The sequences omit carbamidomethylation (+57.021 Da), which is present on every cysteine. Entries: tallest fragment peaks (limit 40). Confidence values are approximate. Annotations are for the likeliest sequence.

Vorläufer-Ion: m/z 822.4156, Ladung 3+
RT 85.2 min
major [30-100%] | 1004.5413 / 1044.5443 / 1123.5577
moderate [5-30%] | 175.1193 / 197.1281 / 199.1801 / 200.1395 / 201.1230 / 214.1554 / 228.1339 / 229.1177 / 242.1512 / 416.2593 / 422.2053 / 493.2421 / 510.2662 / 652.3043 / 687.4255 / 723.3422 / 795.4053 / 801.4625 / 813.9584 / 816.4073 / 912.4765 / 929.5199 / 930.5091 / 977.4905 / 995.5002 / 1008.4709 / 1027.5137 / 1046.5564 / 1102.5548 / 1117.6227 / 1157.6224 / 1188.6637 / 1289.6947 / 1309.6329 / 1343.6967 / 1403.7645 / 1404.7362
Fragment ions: {"175.1193": "y1+", "416.2593": "y3+", "687.4255": "y6+", "801.4625": "y7+", "929.5199": "y8+", "1044.5443": "y9+", "1157.6224": "y10+", "995.5002": "b9+", "912.4765": "y8-NH3+", "1027.5137": "y9-NH3+", "977.4905": "b9-H2O+", "199.1801": "a2+", "816.4073": "p-H2O+++"}
Possible peptides: {"ILNAHMDSLQ[Ammonia-loss]W[Oxidation]IDQNSALLQR": 0.25, "ILN[Ammonia-loss]AHM[Oxidation]DSLQWIDQNSALLQR": 0.10, "ILNAHM[Oxidation]DSLQ[Ammonia-loss]WIDQNSALLQR": 0.05}
Positional isomers that this scan does not fully resolve.

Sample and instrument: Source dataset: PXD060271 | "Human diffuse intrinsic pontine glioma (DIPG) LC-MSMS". The sample was obtained from Homo sapiens. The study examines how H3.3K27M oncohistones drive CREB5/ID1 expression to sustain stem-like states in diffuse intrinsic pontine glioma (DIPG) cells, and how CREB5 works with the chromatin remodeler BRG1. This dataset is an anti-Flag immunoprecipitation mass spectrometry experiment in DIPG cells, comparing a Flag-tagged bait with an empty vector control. Experimental condition: material: cells; extract: anti-Flag immunoprecipitation. Proteolytic enzyme: trypsin. MS2 spectra: HCD, acquired on Q Exactive HF.